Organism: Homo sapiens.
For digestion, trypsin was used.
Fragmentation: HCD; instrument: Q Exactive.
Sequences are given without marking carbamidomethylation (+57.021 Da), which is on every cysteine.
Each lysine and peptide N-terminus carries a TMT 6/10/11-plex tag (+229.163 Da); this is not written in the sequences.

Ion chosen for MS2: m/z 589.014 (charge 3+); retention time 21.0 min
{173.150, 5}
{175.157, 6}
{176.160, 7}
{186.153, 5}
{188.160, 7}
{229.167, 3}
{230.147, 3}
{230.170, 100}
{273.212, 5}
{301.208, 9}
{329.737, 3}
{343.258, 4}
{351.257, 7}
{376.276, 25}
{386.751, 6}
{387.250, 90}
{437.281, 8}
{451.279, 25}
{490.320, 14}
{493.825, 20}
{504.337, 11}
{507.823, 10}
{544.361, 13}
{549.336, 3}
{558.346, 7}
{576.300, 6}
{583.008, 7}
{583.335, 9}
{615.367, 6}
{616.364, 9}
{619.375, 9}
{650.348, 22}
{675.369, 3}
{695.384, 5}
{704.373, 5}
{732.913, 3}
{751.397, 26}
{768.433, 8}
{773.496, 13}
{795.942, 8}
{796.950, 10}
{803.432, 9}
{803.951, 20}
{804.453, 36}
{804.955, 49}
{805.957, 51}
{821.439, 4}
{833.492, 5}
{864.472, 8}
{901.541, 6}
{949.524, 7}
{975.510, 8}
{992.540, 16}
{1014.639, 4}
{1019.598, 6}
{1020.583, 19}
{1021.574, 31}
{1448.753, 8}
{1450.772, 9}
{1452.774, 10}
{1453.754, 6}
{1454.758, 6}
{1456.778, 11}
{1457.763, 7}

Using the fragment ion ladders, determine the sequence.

At charge 3+, a precursor m/z of 589.014 gives a neutral mass of 1764.020 Da.

With water plus a proton (19.018) as the starting point, the y ladder from the C-terminus reads:
y1 376.276: +357.258 = K(+229.16)
y2 490.320: +114.044 = N
y3 650.348: +160.028 = C(+57.02)
y4 751.397: +101.049 = T
y5 864.472: +113.075 = L/I
y6 992.540: +128.068 = Q
From the final y ion to the full peptide (MH+): 772.49 = a gap that may be K(+229.16) + W, after taking off the terminal +229.16 (this step gives no order)

b-ion ladder, read starting at the N-terminus, from a single proton (1.007):
b1 301.208: +300.201 = A with the terminal +229.16
b3 773.496: +472.288 = a gap that may be D + K(+229.16) (this step gives no order)
b4 901.541: +128.045 = Q
b5 1014.639: +113.098 = L/I

From these steps alone: A[472.288]QLTCNK. Read L as L or I.

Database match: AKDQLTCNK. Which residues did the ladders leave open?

472.288: K[+229.1629]D, 472.285 by calculation
The whole peptide comes to 1764.017 Da, against 1764.020 measured.

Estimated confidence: 99%
Fragment assignments:
| m/z | ion |
|---|---|
| 230.17 | tag ion |
| 273.21 | a1 |
| 301.21 | b1 |
| 329.74 | b2^2 |
| 376.28 | y1 |
| 387.25 | b3^2 |
| 451.28 | b4^2 |
| 490.32 | y2 |
| 507.82 | b5^2 |
| 549.34 | b6-H2O^2 |
| 558.35 | b6^2 |
| 583.01 | p-H2O^3 |
| 583.34 | p-NH3^3 |
| 650.35 | y3 |
| 695.38 | b8^2 |
| 732.91 | y8^2 |
| 751.40 | y4 |
| 773.50 | b3 |
| 864.47 | y5 |
| 901.54 | b4 |
| 975.51 | y6-NH3 |
| 992.54 | y6 |
| 1014.64 | b5 |